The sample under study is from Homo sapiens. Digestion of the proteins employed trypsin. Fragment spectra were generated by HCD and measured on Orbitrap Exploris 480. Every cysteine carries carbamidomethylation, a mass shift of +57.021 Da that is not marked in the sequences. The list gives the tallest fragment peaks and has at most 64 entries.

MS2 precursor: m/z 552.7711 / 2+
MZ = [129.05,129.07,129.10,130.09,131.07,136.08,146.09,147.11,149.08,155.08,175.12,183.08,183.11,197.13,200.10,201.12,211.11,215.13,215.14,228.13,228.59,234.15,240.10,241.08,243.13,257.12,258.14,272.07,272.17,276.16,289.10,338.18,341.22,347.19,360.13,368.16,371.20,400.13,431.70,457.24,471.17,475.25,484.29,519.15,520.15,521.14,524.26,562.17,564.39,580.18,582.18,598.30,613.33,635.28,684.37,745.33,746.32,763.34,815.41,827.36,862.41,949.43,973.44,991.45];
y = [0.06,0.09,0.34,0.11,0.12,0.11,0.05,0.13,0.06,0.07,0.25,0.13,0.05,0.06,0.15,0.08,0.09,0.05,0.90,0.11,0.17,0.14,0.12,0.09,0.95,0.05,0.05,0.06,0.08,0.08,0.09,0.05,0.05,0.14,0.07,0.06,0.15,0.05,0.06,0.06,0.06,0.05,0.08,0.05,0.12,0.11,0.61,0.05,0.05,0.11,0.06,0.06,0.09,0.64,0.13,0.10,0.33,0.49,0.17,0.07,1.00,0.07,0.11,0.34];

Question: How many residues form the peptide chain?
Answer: Number of residues: 9.

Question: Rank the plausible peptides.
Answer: LEVQCQAEK (confidence 99%)

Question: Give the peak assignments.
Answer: y1-H2O at 129.10 | y1-NH3 at 130.09 | y1 at 147.11 | int(QA) at 200.10 | a2 at 215.14 | int(VQ) at 228.13 | b2 at 243.13 | y2-H2O at 258.14 | y2 at 276.16 | int(QC) at 289.10 | y3 at 347.19 | int(CQA) at 360.13 | y4-H2O at 457.24 | y4 at 475.25 | y5 at 635.28 | y6-H2O at 745.33 | y6-NH3 at 746.32 | y6 at 763.34 | y7 at 862.41 | y8-H2O at 973.44 | y8 at 991.45

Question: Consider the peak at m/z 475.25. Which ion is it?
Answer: That's y4 at m/z 475.25, in other words the last 4 residues (QAEK), charge 1+.

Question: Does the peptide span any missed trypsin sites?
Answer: The peptide contains none.